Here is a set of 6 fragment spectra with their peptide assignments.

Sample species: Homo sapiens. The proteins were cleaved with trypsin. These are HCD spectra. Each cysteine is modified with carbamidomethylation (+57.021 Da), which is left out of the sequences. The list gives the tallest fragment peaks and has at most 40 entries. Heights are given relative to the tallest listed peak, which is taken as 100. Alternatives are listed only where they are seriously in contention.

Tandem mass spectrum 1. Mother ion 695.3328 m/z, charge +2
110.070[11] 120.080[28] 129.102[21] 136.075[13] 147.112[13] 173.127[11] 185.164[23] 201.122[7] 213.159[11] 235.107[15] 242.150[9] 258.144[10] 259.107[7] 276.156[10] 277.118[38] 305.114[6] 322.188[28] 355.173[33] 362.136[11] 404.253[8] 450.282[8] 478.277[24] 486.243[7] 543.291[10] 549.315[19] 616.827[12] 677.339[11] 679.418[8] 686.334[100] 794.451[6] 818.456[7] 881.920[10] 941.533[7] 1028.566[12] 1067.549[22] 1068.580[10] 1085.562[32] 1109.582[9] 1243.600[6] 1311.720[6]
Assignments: 147.112 y1; 276.156 y2; 404.253 y3; 679.418 y5; 794.451 y6; 1028.566 y8; 1085.562 y9; 543.291 y9++; 616.827 y10++; 305.114 b2; 362.136 b3; 129.102 y1-H2O; 258.144 y2-H2O; 1067.549 y9-H2O; 277.118 a2; 686.334 precursor-H2O++; 235.107 internal-SF; 120.080 imm(F)
Top candidate: [Acetyl]-DFGSFDKFKEK
Confidence in the match: high

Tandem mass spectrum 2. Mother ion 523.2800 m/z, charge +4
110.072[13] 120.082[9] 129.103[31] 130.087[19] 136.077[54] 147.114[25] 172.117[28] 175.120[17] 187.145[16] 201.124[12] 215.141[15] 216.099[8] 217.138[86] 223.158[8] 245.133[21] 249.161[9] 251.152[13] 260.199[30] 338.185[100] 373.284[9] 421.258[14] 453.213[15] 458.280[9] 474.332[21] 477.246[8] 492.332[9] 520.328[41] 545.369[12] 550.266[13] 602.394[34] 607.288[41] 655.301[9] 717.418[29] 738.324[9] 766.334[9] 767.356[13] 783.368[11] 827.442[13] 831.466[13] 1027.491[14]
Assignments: 147.114 y1; 260.199 y2; 373.284 y3; 187.145 y3++; 474.332 y4; 545.369 y5; 602.394 y6; 717.418 y7; 831.466 y8; 245.133 b2; 129.103 y1-H2O; 130.087 y1-NH3; 1027.491 b10-H2O; 217.138 a2
Top candidate: MIQDGKGDVTITNDGATILK
Confidence in the match: high

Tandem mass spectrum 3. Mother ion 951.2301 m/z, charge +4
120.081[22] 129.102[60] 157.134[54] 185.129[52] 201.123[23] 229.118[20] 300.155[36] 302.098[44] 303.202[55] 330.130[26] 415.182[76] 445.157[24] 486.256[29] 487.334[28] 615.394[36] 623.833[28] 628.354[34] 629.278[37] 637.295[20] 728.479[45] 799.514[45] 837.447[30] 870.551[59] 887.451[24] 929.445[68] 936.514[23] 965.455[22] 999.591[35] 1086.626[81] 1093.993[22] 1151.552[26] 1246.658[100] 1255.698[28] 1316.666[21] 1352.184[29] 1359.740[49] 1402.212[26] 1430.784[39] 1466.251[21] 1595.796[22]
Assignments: 487.334 y4; 615.394 y5; 728.479 y6; 799.514 y7; 870.551 y8; 999.591 y9; 1086.626 y10; 1246.658 y11; 623.833 y11++; 1359.740 y12; 1430.784 y13; 1316.666 y25++; 1352.184 y26++; 185.129 b2; 300.155 b3; 415.182 b4; 629.278 b6; 1093.993 b21++; 129.102 y1-H2O; 1151.552 b11-H2O; 157.134 a2; 201.123 internal-DL-CO; 229.118 internal-DL; 302.098 internal-ADD; 330.130 internal-DDV; 445.157 internal-DDVD
Top candidate: LADDVDLEQVANETHGHVGADLAALCSEAALQAIRK with an M+1 precursor
Confidence in the match: high

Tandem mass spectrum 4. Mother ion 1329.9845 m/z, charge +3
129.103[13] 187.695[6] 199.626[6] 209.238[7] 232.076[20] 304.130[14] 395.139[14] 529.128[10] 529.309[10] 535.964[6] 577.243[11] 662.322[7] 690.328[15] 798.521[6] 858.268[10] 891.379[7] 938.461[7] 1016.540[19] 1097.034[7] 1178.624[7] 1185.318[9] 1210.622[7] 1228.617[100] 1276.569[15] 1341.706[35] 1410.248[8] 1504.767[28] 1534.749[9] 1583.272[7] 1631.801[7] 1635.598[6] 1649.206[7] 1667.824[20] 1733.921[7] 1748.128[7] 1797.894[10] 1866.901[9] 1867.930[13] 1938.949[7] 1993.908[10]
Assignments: 529.309 y5; 1016.540 y10; 1228.617 y12; 1341.706 y13; 1504.767 y14; 1667.824 y15; 1866.901 y17; 1534.749 y27++; 1583.272 y28++; 232.076 b2; 395.139 b3; 1210.622 y12-H2O; 1631.801 y29-NH3++; 577.243 b5-H2O; 690.328 b6-H2O
Top candidate: ACYLSINPQKDETLETEKAQYYLPDGSTIEIGPSR with an M+1 precursor
Confidence in the match: high

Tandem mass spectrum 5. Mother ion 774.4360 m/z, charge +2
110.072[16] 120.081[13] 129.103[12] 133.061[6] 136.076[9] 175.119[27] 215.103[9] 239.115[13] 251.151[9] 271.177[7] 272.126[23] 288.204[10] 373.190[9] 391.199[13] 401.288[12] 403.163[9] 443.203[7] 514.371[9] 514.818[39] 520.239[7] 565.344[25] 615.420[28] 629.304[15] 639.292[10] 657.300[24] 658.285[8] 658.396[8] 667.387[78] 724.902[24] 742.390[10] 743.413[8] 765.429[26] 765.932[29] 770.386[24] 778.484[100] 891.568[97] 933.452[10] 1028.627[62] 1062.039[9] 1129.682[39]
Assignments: 175.119 y1; 288.204 y2; 401.288 y3; 514.371 y4; 615.420 y5; 778.484 y6; 891.568 y7; 1028.627 y8; 514.818 y8++; 1129.682 y9; 565.344 y9++; 667.387 y11++; 724.902 y12++; 215.103 b2; 272.126 b3; 520.239 b5; 657.300 b6; 770.386 b7; 933.452 b8; 271.177 y2-NH3; 639.292 b6-H2O; 629.304 a6; 742.390 a7; 765.429 precursor-H2O++; 239.115 internal-TH; 251.151 internal-HL; 443.203 internal-GFTH; 110.072 imm(H); 120.081 imm(F); 136.076 imm(Y); 765.932 precursor-H2O++ 13C
Top candidate: VDGFTHLYTLILR
Confidence in the match: very high

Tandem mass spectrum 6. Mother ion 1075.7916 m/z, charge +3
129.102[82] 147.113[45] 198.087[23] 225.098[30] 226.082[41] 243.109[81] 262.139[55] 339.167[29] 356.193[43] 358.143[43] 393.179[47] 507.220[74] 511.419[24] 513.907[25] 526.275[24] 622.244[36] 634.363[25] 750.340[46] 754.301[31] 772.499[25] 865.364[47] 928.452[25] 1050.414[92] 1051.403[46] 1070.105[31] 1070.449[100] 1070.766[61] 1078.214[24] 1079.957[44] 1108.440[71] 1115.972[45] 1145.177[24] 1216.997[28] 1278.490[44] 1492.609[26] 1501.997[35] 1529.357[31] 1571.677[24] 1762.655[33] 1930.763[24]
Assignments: 147.113 y1; 262.139 y2; 393.179 y3; 507.220 y4; 622.244 y5; 750.340 y6; 865.364 y7; 1108.440 y9; 1571.677 y13; 1079.957 y18++; 243.109 b2; 356.193 b3; 129.102 y1-H2O; 225.098 b2-H2O; 226.082 b2-NH3; 339.167 b3-NH3; 1050.414 b10-NH3; 1278.490 b12-NH3; 754.301 b14-H2O++; 1070.105 precursor-NH3+++; 358.143 internal-PME
Top candidate: QNLEGDHSDAPMETETSFKNEN[Deamidated]KDNMDK
Confidence in the match: high